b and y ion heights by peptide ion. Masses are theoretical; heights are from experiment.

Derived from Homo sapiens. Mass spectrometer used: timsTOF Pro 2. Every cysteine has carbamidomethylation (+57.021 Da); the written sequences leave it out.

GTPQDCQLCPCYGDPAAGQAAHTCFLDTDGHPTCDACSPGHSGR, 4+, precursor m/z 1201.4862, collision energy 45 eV
mz:499.21 height:69 ann:b5
mz:610.31 height:100 ann:y6
mz:1060.42 height:19 ann:b9
mz:1203.46 height:75 ann:y11
mz:1293.02 height:81 ann:y23++

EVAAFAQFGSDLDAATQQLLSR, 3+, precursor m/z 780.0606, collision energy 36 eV
mz:229.12 height:11 ann:b2
mz:262.15 height:37 ann:y2
mz:300.16 height:36 ann:b3
mz:371.19 height:33 ann:b4
mz:372.72 height:16 ann:y6++
mz:375.24 height:74 ann:y3
mz:423.25 height:21 ann:y7++
mz:458.76 height:17 ann:y8++
mz:488.32 height:71 ann:y4
mz:494.28 height:13 ann:y9++
mz:518.26 height:57 ann:b5
mz:551.80 height:14 ann:y10++
mz:589.30 height:30 ann:b6
mz:616.38 height:92 ann:y5
mz:665.85 height:9 ann:y12++
mz:717.36 height:30 ann:b7
mz:737.88 height:16 ann:y14++
mz:744.44 height:59 ann:y6
mz:811.41 height:8 ann:y15++
mz:845.48 height:100 ann:y7
mz:864.43 height:33 ann:b8
mz:875.44 height:10 ann:y16++
mz:910.96 height:6 ann:y17++
mz:916.52 height:39 ann:y8
mz:921.45 height:10 ann:b9
mz:984.49 height:4 ann:y18++
mz:987.56 height:31 ann:y9
mz:1008.48 height:8 ann:b10
mz:1020.01 height:4 ann:y19++
mz:1102.59 height:26 ann:y10
mz:1123.51 height:20 ann:b11
mz:1215.67 height:10 ann:y11
mz:1236.59 height:10 ann:b12
mz:1330.70 height:10 ann:y12
mz:1351.62 height:13 ann:b13
mz:1417.73 height:8 ann:y13
mz:1422.65 height:10 ann:b14
mz:1474.75 height:12 ann:y14
mz:1493.69 height:8 ann:b15
mz:1594.74 height:2 ann:b16
mz:1621.82 height:5 ann:y15

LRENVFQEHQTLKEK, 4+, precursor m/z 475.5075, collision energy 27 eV
mz:270.19 height:11 ann:b2
mz:399.24 height:5 ann:b3
mz:404.25 height:11 ann:y3
mz:442.25 height:100 ann:y7++
mz:506.77 height:25 ann:y8++
mz:513.28 height:87 ann:b4
mz:517.33 height:16 ann:y4
mz:577.29 height:27 ann:b9++
mz:612.35 height:54 ann:b5
mz:618.38 height:6 ann:y5
mz:641.32 height:36 ann:b10++
mz:644.34 height:45 ann:y10++
mz:746.44 height:28 ann:y6
mz:748.39 height:11 ann:b12++
mz:759.41 height:21 ann:b6
mz:883.50 height:12 ann:y7
mz:1012.54 height:24 ann:y8
mz:1016.52 height:6 ann:b8

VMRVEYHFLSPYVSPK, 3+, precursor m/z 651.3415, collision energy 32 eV
mz:331.20 height:21 ann:y3
mz:430.27 height:62 ann:y4
mz:458.23 height:100 ann:b7++
mz:486.29 height:33 ann:b4
mz:531.76 height:81 ann:b8++
mz:587.82 height:34 ann:y10++
mz:588.31 height:57 ann:b9++
mz:593.33 height:44 ann:y5
mz:615.33 height:50 ann:b5
mz:631.82 height:99 ann:b10++
mz:669.35 height:32 ann:y11++
mz:680.35 height:9 ann:b11++
mz:690.38 height:88 ann:y6
mz:761.88 height:29 ann:b12++
mz:777.41 height:27 ann:y7
mz:778.39 height:26 ann:b6
mz:890.50 height:27 ann:y8
mz:915.45 height:37 ann:b7
mz:1037.57 height:9 ann:y9
mz:1062.52 height:24 ann:b8
mz:1262.64 height:37 ann:b10

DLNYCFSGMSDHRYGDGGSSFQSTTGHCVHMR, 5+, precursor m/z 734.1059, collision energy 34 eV
mz:343.16 height:87 ann:b3
mz:420.19 height:68 ann:y6++
mz:443.22 height:20 ann:y3
mz:448.70 height:65 ann:y7++
mz:499.23 height:33 ann:y8++
mz:506.22 height:100 ann:b4
mz:542.29 height:35 ann:y4
mz:549.75 height:23 ann:y9++
mz:593.27 height:24 ann:y10++
mz:657.30 height:27 ann:y11++
mz:702.32 height:37 ann:y5
mz:874.88 height:11 ann:y16++
mz:896.40 height:49 ann:y7
mz:957.38 height:34 ann:b8
mz:960.91 height:38 ann:y18++
mz:997.45 height:23 ann:y8
mz:1120.49 height:47 ann:y20++
mz:1185.53 height:71 ann:y10

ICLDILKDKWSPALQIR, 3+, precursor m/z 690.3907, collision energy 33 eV
mz:274.12 height:36 ann:b2
mz:288.20 height:7 ann:y2
mz:300.70 height:9 ann:y5++
mz:349.22 height:26 ann:y6++
mz:387.21 height:16 ann:b3
mz:392.74 height:10 ann:y7++
mz:416.26 height:7 ann:y3
mz:485.78 height:14 ann:y8++
mz:502.23 height:40 ann:b4
mz:529.35 height:26 ann:y4
mz:549.82 height:20 ann:y9++
mz:550.31 height:13 ann:b9++
mz:600.38 height:29 ann:y5
mz:607.34 height:13 ann:y10++
mz:615.32 height:22 ann:b5
mz:643.35 height:13 ann:b10++
mz:671.39 height:33 ann:y11++
mz:686.87 height:12 ann:b11++
mz:697.44 height:100 ann:y6
mz:727.93 height:28 ann:y12++
mz:728.40 height:15 ann:b6
mz:735.39 height:20 ann:b12++
mz:784.47 height:29 ann:y7
mz:784.47 height:26 ann:y13++
mz:841.98 height:27 ann:y14++
mz:856.50 height:10 ann:b7
mz:891.48 height:7 ann:b15++
mz:898.53 height:33 ann:y15++
mz:970.55 height:20 ann:y8
mz:971.52 height:3 ann:b8
mz:978.54 height:21 ann:y16++
mz:1098.64 height:3 ann:y9
mz:1099.62 height:15 ann:b9
mz:1213.67 height:13 ann:y10
mz:1285.70 height:14 ann:b10
mz:1341.76 height:6 ann:y11
mz:1372.73 height:3 ann:b11
mz:1682.96 height:13 ann:y14

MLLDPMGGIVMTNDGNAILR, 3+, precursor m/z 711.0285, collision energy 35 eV
mz:245.13 height:29 ann:b2
mz:288.20 height:45 ann:y2
mz:401.29 height:51 ann:y3
mz:472.32 height:68 ann:y4
mz:473.24 height:71 ann:b4
mz:487.26 height:11 ann:y9++
mz:586.37 height:43 ann:y5
mz:643.39 height:100 ann:y6
mz:701.34 height:38 ann:b6
mz:758.42 height:10 ann:y7
mz:781.39 height:66 ann:y15++
mz:815.38 height:44 ann:b8
mz:872.46 height:22 ann:y8
mz:928.46 height:44 ann:b9
mz:973.51 height:27 ann:y9
mz:1027.53 height:10 ann:b10
mz:1104.55 height:37 ann:y10
mz:1158.57 height:10 ann:b11
mz:1203.61 height:54 ann:y11
mz:1373.72 height:12 ann:y13

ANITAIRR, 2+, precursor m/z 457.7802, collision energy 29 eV
mz:299.17 height:26 ann:b3
mz:331.22 height:8 ann:y2
mz:400.22 height:31 ann:b4
mz:444.30 height:51 ann:y3
mz:471.26 height:9 ann:b5
mz:515.34 height:97 ann:y4
mz:616.39 height:100 ann:y5
mz:729.47 height:9 ann:y6
mz:740.44 height:10 ann:b7

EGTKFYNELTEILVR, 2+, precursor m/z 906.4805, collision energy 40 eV
mz:288.12 height:16 ann:b3
mz:387.27 height:42 ann:y3
mz:416.21 height:84 ann:b4
mz:500.36 height:94 ann:y4
mz:563.28 height:21 ann:b5
mz:629.40 height:60 ann:y5
mz:726.35 height:95 ann:b6
mz:730.45 height:82 ann:y6
mz:840.39 height:34 ann:b7
mz:843.53 height:100 ann:y7
mz:969.43 height:95 ann:b8
mz:1082.52 height:16 ann:b9
mz:1086.62 height:63 ann:y9
mz:1183.56 height:69 ann:b10
mz:1249.68 height:81 ann:y10
mz:1396.75 height:63 ann:y11
mz:1538.77 height:18 ann:b13
mz:1637.84 height:61 ann:b14

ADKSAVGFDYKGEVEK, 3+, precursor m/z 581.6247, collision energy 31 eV
mz:276.16 height:93 ann:y2
mz:315.17 height:49 ann:b3
mz:375.22 height:85 ann:y3
mz:402.20 height:100 ann:b4
mz:426.73 height:63 ann:y7++
mz:484.24 height:84 ann:y8++
mz:561.29 height:70 ann:y5
mz:572.30 height:45 ann:b6
mz:586.29 height:40 ann:y10++
mz:629.33 height:20 ann:b7
mz:635.82 height:67 ann:y11++
mz:671.34 height:45 ann:y12++
mz:689.38 height:10 ann:y6
mz:714.85 height:25 ann:y13++
mz:852.45 height:42 ann:y7
mz:891.42 height:25 ann:b9
mz:1054.48 height:10 ann:b10
mz:1171.56 height:23 ann:y10

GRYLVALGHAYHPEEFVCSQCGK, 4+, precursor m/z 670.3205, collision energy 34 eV
mz:364.16 height:17 ann:y3
mz:370.15 height:64 ann:y6++
mz:377.19 height:5 ann:b3
mz:484.28 height:51 ann:b9++
mz:490.28 height:25 ann:b4
mz:492.22 height:6 ann:y4
mz:493.22 height:22 ann:y8++
mz:519.80 height:38 ann:b10++
mz:579.26 height:24 ann:y5
mz:589.35 height:25 ann:b5
mz:601.33 height:21 ann:b11++
mz:660.38 height:25 ann:b6
mz:669.86 height:43 ann:b12++
mz:670.78 height:6 ann:y11++
mz:739.29 height:100 ann:y6
mz:739.31 height:34 ann:y12++
mz:773.47 height:27 ann:b7
mz:782.90 height:32 ann:b14++
mz:820.85 height:5 ann:y13++
mz:830.49 height:13 ann:b8
mz:838.35 height:6 ann:y7
mz:920.96 height:7 ann:b16++
mz:970.49 height:5 ann:b17++
mz:985.42 height:16 ann:y8
mz:1009.95 height:16 ann:y17++
mz:1038.58 height:5 ann:b10
mz:1094.03 height:13 ann:b19++
mz:1095.00 height:20 ann:y19++
mz:1114.47 height:35 ann:y9
mz:1201.65 height:6 ann:b11
mz:1243.51 height:18 ann:y10
mz:1338.71 height:22 ann:b12
mz:1340.56 height:25 ann:y11

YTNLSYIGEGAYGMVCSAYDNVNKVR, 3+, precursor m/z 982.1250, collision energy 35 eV
mz:379.16 height:56 ann:b3
mz:492.25 height:95 ann:b4
mz:579.28 height:49 ann:b5
mz:742.34 height:73 ann:b6
mz:855.42 height:100 ann:b7
mz:888.41 height:13 ann:y15++
mz:923.93 height:71 ann:y16++
mz:952.44 height:68 ann:y17++
mz:1016.96 height:44 ann:y18++
mz:1041.49 height:54 ann:b9
mz:1045.48 height:69 ann:y19++
mz:1102.02 height:73 ann:y20++
mz:1169.55 height:15 ann:b11
mz:1183.55 height:38 ann:y21++
mz:1227.06 height:58 ann:y22++
mz:1283.61 height:17 ann:y23++
mz:1332.61 height:79 ann:b12
mz:1340.63 height:31 ann:y24++
mz:1424.70 height:68 ann:y12

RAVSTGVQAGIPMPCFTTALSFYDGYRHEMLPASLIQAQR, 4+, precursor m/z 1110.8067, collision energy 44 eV
mz:400.22 height:100 ann:b8++
mz:435.74 height:20 ann:b9++
mz:464.25 height:61 ann:b10++
mz:492.29 height:28 ann:y9++
mz:520.80 height:82 ann:b11++
mz:569.32 height:40 ann:b12++
mz:615.36 height:38 ann:y5
mz:634.84 height:40 ann:b13++
mz:671.38 height:62 ann:b7
mz:683.37 height:41 ann:b14++
mz:763.38 height:20 ann:b15++
mz:886.51 height:24 ann:y8
mz:927.50 height:62 ann:b10
mz:983.56 height:22 ann:y9
mz:993.00 height:10 ann:y17++
mz:1040.58 height:31 ann:b11
mz:1096.65 height:12 ann:y10
mz:1191.59 height:61 ann:y20++
mz:1248.13 height:51 ann:y21++
mz:1268.68 height:26 ann:b13
mz:1283.65 height:41 ann:y22++
mz:1542.74 height:33 ann:b28++

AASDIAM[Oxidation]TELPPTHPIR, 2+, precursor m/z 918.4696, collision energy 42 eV
mz:385.26 height:23 ann:y3
mz:522.31 height:100 ann:y4
mz:529.26 height:23 ann:b6
mz:623.36 height:29 ann:y5
mz:676.30 height:30 ann:b7
mz:720.42 height:11 ann:y6
mz:777.34 height:22 ann:b8
mz:817.47 height:36 ann:y7
mz:930.55 height:29 ann:y8
mz:1059.59 height:86 ann:y9
mz:1116.52 height:47 ann:b11
mz:1160.64 height:52 ann:y10
mz:1307.68 height:60 ann:y11
mz:1606.83 height:47 ann:y14